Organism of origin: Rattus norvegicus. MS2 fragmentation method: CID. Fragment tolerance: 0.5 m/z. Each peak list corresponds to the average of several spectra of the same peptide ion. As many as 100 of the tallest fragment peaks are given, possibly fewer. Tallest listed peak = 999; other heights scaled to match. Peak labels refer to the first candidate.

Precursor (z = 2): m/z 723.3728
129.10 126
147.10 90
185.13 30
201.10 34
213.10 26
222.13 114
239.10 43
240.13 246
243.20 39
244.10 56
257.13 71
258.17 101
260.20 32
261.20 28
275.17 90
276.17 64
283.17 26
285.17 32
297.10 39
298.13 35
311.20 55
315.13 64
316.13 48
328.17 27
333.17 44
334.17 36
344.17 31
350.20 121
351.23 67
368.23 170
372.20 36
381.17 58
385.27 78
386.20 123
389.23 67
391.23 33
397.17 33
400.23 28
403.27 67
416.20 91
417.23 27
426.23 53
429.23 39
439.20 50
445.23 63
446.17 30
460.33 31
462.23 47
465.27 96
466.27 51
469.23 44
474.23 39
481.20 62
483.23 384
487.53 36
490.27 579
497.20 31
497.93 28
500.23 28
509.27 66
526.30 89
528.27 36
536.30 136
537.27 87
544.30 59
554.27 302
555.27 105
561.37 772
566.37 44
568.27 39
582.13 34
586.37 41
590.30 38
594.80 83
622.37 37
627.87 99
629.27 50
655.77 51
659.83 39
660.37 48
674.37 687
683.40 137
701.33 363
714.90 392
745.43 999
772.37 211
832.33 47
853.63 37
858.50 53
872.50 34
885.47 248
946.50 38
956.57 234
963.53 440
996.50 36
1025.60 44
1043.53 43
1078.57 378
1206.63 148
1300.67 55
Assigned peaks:
mz,ion
147.10,y1
275.17,y2
403.27,y3
490.27,y4
561.37,y5
674.37,y6
745.43,y7
963.53,y9
1078.57,y10
1206.63,y11
240.13,b2
368.23,b3
483.23,b4
554.27,b5
701.33,b6
772.37,b7
885.47,b8
956.57,b9
1043.53,b10
129.10,y1-H2O
257.13,y2-H2O
258.17,y2-NH3
385.27,y3-H2O
386.20,y3-NH3
544.30,y5-NH3
946.50,y9-NH3
594.80,y11-H2O^2
222.13,b2-H2O
350.20,b3-H2O
465.27,b4-H2O
536.30,b5-H2O
683.40,b6-H2O
1025.60,b10-H2O
526.30,a5
555.27,b5 M+1
Call: Q(pyro)KQDAFALASQQK (confidence 99%)
Backbone bonds with an ion: 11 of 12
Order not fixed by the main ion series: Q1-K2